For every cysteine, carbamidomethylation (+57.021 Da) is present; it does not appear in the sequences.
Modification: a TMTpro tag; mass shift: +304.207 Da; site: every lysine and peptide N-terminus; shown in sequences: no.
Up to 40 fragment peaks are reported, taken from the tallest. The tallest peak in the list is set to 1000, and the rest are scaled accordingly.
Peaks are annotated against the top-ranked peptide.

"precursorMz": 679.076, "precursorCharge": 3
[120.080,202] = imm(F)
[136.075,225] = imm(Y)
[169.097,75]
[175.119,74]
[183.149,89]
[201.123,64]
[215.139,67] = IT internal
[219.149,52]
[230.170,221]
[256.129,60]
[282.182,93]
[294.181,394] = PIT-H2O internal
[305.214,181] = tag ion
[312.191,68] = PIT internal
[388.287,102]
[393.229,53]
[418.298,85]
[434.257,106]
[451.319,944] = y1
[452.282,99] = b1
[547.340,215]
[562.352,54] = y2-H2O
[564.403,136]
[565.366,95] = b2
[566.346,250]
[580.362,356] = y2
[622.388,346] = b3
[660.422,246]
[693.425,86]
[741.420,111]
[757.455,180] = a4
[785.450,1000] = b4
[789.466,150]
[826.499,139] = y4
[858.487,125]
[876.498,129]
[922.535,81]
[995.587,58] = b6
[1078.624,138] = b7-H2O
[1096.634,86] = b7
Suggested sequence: FIGYPITLFVEK (99%)
Modified residues: only the fixed ones | Calculated mass: 2034.2051 Da | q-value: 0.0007 | Observed mass: 2034.206 Da | Specificity: one end was not made by the enzyme | Residues whose order the peaks leave open: P5-I6, F9-V10

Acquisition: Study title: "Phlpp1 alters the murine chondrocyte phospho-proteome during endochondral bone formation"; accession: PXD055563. Sample species: Mus musculus. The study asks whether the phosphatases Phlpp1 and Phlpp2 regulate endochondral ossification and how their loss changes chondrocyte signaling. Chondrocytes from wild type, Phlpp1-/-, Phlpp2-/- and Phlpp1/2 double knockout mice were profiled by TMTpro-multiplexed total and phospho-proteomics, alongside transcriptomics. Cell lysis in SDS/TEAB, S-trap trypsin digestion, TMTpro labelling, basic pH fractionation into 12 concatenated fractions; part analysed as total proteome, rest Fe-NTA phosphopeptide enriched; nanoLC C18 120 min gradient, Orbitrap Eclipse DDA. Experimental condition: material: chondrocytes; extract: total protein (unenriched); fraction: 03. The digesting enzyme was trypsin.